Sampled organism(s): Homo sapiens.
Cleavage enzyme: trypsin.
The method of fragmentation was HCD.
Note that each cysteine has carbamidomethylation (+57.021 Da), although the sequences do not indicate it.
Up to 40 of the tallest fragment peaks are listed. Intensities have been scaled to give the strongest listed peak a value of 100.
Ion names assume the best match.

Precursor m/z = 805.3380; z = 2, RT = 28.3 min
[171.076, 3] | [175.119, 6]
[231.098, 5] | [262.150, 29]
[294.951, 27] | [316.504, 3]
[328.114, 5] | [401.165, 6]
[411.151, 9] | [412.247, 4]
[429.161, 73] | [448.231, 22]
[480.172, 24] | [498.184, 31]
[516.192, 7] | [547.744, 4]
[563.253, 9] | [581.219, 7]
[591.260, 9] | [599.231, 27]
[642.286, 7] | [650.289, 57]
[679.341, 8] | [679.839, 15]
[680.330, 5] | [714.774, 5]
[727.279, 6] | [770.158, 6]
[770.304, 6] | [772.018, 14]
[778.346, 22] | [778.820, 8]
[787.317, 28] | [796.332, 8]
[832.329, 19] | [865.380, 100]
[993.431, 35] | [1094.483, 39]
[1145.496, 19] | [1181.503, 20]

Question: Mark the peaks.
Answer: 171.076: a2; 175.119: y1; 231.098: internal ET; 262.150: y2; 328.114: b3; 401.165: a4; 411.151: b4-18; 429.161: b4; 448.231: y3; 498.184: b5-18; 516.192: b5; 547.744: y9^2; 563.253: y4; 591.260: y10^2; 599.231: b6-18; 650.289: y5; 727.279: b7-18; 778.346: y6; 796.332: precursor-18^2; 832.329: b8; 865.380: y7; 993.431: y8; 1094.483: y9; 1181.503: y10

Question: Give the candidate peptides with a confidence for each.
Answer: [-17.0265]-QSETSTQSQSDWSR
Posterior probability: 0.99

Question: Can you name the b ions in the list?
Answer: b3, b4, b5 and b8.